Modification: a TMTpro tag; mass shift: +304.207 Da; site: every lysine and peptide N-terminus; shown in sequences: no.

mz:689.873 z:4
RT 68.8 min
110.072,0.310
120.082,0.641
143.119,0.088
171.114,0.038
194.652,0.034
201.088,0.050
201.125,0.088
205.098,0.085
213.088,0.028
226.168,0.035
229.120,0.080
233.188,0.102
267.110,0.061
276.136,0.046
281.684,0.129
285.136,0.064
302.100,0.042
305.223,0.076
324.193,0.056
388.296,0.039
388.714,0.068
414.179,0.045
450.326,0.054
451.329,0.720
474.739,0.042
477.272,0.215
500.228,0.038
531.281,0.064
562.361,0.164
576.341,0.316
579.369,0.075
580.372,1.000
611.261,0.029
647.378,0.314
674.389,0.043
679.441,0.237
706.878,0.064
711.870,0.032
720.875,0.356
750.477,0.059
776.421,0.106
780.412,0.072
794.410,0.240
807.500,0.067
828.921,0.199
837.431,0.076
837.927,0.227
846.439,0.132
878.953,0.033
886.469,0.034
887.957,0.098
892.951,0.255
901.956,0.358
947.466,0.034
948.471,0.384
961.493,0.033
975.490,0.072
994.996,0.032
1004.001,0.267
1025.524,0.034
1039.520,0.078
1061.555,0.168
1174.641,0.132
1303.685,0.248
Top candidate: GDVAEGDLIEHFSQFGAVEK (very high)
Modified residues: only the fixed ones
Chemical formula: C111[13C]14H192N26[15N]4O39
Monoisotopic mass: 2755.4314 Da
Cleavages seen: 17 of 19
Protein's organism: Mus musculus
Order not fixed by the main ion series: G1-D2, G6-D7
Fragment assignments: 451.33 [y(1)], 226.17 [y(1)^2], 580.37 [y(2)], 679.44 [y(3)], 750.48 [y(4)], 807.50 [y(5)], 477.27 [b(2)], 576.34 [b(3)], 647.38 [b(4)], 776.42 [b(5)], 948.47 [b(7)], 1061.56 [b(8)], 1174.64 [b(9)], 1303.69 [b(10)], 720.88 [b(11)^2], 794.41 [b(12)^2], 837.93 [b(13)^2], 901.96 [b(14)^2], 975.49 [b(15)^2], 1004.00 [b(16)^2], 1039.52 [b(17)^2], 562.36 [y(2)-18], 281.68 [y(2)-18^2], 711.87 [b(11)-18^2], 828.92 [b(13)-18^2], 892.95 [b(14)-18^2], 995.00 [b(16)-18^2], 143.12 [internal VA-28], 171.11 [internal VA], 201.09 [internal AE], 201.13 [internal DL-28], 205.10 [internal FG], 229.12 [internal DL], 267.11 [internal EH], 276.14 [internal QF], 285.14 [internal HF], 302.10 [internal EGD], 414.18 [internal EHF], 500.23 [internal HFSQ], 110.07 [imm. H], 120.08 [imm. F]

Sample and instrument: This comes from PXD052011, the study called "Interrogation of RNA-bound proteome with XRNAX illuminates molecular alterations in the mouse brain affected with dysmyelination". Organism: Mus musculus. Recorded for this sample: material: whole brain. Protease: trypsin. Precursors were fragmented using HCD; instrument: Q Exactive HF-X.